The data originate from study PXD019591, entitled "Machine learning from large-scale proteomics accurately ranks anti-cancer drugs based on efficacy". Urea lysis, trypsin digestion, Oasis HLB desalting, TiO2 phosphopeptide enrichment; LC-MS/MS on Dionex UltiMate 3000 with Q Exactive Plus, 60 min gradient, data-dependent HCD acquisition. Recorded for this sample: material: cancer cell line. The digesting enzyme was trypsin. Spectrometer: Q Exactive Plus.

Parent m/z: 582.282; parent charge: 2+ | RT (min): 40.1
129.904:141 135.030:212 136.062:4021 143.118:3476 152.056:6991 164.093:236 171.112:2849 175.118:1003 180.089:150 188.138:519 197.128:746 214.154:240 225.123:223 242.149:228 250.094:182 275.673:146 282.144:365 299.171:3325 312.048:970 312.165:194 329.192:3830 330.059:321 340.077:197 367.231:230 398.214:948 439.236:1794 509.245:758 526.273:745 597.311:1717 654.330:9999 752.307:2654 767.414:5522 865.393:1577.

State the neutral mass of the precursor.
(m/z − 1.00728) × 2 = 1162.549 Da.

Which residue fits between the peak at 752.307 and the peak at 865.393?
The match is leucine or isoleucine (L/I): gap 113.086, residue mass 113.084.

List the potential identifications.
GLQLGAQS(+79.97)PGR
Estimated confidence: 0.99

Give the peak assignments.
m/z 143.118: a2
m/z 171.112: b2
m/z 175.118: y1
m/z 214.154: LQ-CO internal
m/z 242.149: LQ internal
m/z 282.144: b3-NH3
m/z 299.171: b3
m/z 312.165: y3-NH3
m/z 329.192: y3
m/z 398.214: y4-H3PO4
m/z 526.273: y5-H3PO4
m/z 597.311: y6-H3PO4
m/z 654.330: y7-H3PO4
m/z 752.307: y7
m/z 767.414: y8-H3PO4
m/z 865.393: y8

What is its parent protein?
Zinc finger protein 687 (ZNF687, Q8N1G0), residues 1050 to 1060.